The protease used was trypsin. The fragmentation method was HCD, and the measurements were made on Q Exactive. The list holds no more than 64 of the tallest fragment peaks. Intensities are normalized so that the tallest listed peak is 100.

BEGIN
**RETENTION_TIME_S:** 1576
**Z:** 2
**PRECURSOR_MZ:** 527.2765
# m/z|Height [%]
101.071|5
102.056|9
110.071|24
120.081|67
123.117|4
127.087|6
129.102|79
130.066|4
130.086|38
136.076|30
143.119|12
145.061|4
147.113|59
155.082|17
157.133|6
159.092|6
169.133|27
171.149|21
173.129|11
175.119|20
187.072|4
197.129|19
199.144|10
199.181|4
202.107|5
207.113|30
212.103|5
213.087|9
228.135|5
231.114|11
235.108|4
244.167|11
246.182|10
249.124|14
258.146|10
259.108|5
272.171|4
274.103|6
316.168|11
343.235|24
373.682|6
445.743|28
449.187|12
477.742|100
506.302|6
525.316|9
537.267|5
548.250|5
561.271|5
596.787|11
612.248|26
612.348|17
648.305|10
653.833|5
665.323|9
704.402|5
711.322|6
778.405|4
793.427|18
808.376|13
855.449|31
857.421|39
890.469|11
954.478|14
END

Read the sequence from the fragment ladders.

The uncharged mass of the precursor at m/z 527.2765 (2+) is 1052.538 Da.

The y series goes from the C-terminus, and its starting value is water plus a proton (19.018):
y1 147.113: +128.095 = K
y2 246.182: +99.069 = V
y3 343.235: +97.053 = P
y4 506.302: +163.067 = Y
y? 857.421: +351.119 = a gap, not read here
y? 954.478: +97.057 = P
Subtracting the last y ion from MH+: 99.07 = V

b series, read from the N-terminus, beginning at a proton (1.007):
b2 197.129: +196.122 = a gap that could be P + V
b? 548.250: +351.121 = a gap, not read here
b? 711.322: +163.072 = Y
b? 808.376: +97.054 = P
The gap from the last b ion to the whole peptide (MH+, less water) is 227.16, which corresponds to a gap that could be K + V

These steps get as far as VP{351.121}YPVK, leaving the gaps open.

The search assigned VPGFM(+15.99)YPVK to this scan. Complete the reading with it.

351.121 Da is GFM(+15.99), whose residues add up to 351.125.
Peptide mass: 1052.536 Da (calculated).

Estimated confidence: 99%
Assigned peaks: imm. F (120.08) | int PG-CO (127.09) | y1-H2O (129.10) | y1-NH3 (130.09) | imm. Y (136.08) | y1 (147.11) | int PG (155.08) | a2 (169.13) | b2 (197.13) | y2 (246.18) | y3 (343.24) | y8-CH4SO++ (445.74) | int PGFM(+15.99) (449.19) | y8++ (477.74) | y4 (506.30) | b5 (548.25) | int PGFM(+15.99)Y (612.25) | b6 (711.32) | y7-CH4SO (793.43) | b7 (808.38) | y7 (857.42) | y8 (954.48)